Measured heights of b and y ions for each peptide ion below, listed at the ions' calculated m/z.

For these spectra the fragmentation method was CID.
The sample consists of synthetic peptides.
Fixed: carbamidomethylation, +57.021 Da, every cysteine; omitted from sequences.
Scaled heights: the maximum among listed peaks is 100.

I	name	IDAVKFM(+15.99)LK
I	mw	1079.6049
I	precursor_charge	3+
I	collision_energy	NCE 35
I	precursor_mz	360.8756
#1 484.268 = 100 "y8++"
#2 229.118 = 18 "b2+"
#3 341.701 = 5 "y5++"
#4 554.301 = 3 "y4+"
#5 682.396 = 2 "y5+"
#6 300.155 = 2 "b3+"
#7 277.654 = 1 "y4++"
#8 147.113 = 1 "y1+"
#9 399.224 = 1 "b4+"
#10 260.197 = 1 "y2+"
#11 407.232 = 1 "y3+"
#12 130.602 = 1 "y2++"
#13 821.423 = 1 "b7+"
#14 264.163 = 1 "b5++"
#15 337.697 = 1 "b6++"
#16 781.464 = 1 "y6+"
#17 527.319 = 1 "b5+"
#18 204.120 = 1 "y3++"
$$$$

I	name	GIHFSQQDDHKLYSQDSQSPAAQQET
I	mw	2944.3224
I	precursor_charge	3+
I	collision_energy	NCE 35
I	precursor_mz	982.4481
#1 744.352 = 100 "y7+"
#2 785.376 = 78 "b13++"
#3 831.384 = 65 "y8+"
#4 892.921 = 41 "b15++"
#5 959.443 = 37 "y9+"
#6 959.451 = 37 "y17++"
#7 703.844 = 29 "b12++"
#8 913.416 = 29 "b8+"
#9 1046.475 = 28 "y10+"
#10 1028.443 = 26 "b9+"
#11 1376.592 = 23 "y13+"
#12 647.299 = 18 "y6+"
#13 647.302 = 18 "b11++"
#14 1016.964 = 18 "y18++"
#15 377.167 = 11 "y3+"
#16 455.240 = 11 "b4+"
#17 576.262 = 10 "y5+"
#18 798.389 = 9 "b7+"
#19 1289.560 = 9 "y12+"
#20 505.225 = 9 "y4+"
#21 583.255 = 9 "b10++"
#22 1161.502 = 9 "y11+"
#23 1165.502 = 8 "b10+"
#24 1150.022 = 8 "b20++"
#25 1202.536 = 8 "y21++"
#26 670.331 = 8 "b6+"
#27 457.212 = 6 "b8++"
#28 308.172 = 6 "b3+"
#29 1293.597 = 6 "b11+"
#30 1539.656 = 5 "y14+"
#31 542.272 = 4 "b5+"
#32 1074.477 = 4 "y19++"
#33 1569.745 = 3 "b13+"
#34 1138.507 = 3 "y20++"
#35 1652.740 = 3 "y15+"
#36 1656.776 = 3 "b14+"
#37 1406.681 = 2 "b12+"
#38 1444.658 = 1 "y25++"
#39 1784.835 = 1 "b15+"
#40 1917.894 = 1 "y17+"
#41 1780.835 = 1 "y16+"
#42 1986.894 = 1 "b17+"
$$$$

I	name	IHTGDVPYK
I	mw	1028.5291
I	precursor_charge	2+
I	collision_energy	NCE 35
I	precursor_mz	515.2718
#1 506.297 = 100 "y4+"
#2 779.393 = 27 "y7+"
#3 251.150 = 15 "b2+"
#4 458.730 = 10 "y8++"
#5 678.346 = 5 "y6+"
#6 524.246 = 3 "b5+"
#7 407.229 = 3 "y3+"
#8 352.198 = 3 "b3+"
#9 623.315 = 2 "b6+"
#10 883.431 = 1 "b8+"
#11 310.176 = 1 "y2+"
#12 621.324 = 1 "y5+"
#13 916.452 = 1 "y8+"
#14 360.687 = 1 "b7++"
#15 409.219 = 1 "b4+"
#16 720.367 = 1 "b7+"
#17 205.113 = 1 "b4++"
#18 147.113 = 1 "y1+"
#19 442.219 = 1 "b8++"
#20 311.166 = 1 "y5++"
#21 390.200 = 1 "y7++"
#22 312.161 = 1 "b6++"
$$$$